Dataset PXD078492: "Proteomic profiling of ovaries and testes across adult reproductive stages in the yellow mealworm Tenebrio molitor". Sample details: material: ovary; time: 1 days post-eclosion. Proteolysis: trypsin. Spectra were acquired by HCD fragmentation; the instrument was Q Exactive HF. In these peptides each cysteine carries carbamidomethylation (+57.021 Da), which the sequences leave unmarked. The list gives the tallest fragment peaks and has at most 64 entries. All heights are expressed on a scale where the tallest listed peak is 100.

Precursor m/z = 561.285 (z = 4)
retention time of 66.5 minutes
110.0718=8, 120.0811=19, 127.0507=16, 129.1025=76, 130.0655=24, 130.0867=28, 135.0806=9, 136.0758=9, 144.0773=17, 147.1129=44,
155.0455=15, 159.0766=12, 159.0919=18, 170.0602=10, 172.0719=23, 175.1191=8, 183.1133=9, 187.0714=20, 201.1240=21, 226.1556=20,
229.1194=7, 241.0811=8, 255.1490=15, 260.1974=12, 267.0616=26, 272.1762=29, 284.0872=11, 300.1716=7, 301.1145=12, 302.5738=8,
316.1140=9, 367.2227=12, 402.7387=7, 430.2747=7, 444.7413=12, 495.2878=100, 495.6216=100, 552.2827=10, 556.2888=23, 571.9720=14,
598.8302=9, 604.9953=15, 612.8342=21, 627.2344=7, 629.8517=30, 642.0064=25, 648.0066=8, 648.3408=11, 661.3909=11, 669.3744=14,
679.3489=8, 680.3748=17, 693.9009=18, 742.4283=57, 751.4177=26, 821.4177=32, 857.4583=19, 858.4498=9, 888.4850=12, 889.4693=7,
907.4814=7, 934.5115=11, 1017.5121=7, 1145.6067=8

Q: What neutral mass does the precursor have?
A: 2241.111 Da; that is (m/z − 1.00728) times 4.

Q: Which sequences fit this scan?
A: NGEEVDDPKLKEHAFCILK
Probability correct: 0.99
Alternatives: -

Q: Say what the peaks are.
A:
110.0718  immonium H
120.0811  immonium F
129.1025  y1-H2O
130.0867  y1-NH3
144.0773  a2
147.1129  y1
155.0455  b2-NH3
159.0766  internal GE-CO
172.0719  b2
187.0714  internal GE
201.1240  internal EV-CO
226.1556  internal PK
229.1194  internal EV
260.1974  y2
284.0872  b3-NH3
301.1145  b3
316.1140  internal GEE
444.7413  y7++
495.2878  y12+++
495.6216  y12+++ iso1
571.9720  y14+++
604.9953  y15+++
629.8517  y10++
648.0066  y16+++
648.3408  y16+++ iso1
680.3748  y5
693.9009  y11++
742.4283  y12++
751.4177  y6
857.4583  y14++
888.4850  y7
1017.5121  y8
1145.6067  y9

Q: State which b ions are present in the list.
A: b2 and b3.

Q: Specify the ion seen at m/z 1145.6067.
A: m/z 1145.6067 is identified as y9, representing the last 9 residues (KEHAFCILK), charge 1+.

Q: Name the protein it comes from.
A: Uncharacterized protein (GEV33_000299, A0A8J6HYD4), residues 48 to 66 (other genes whose proteins hold it: 2).

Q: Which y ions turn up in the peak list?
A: y1, y2, y5, y6, y7, y8, y9, y10, y11, y12, y14, y15 and y16.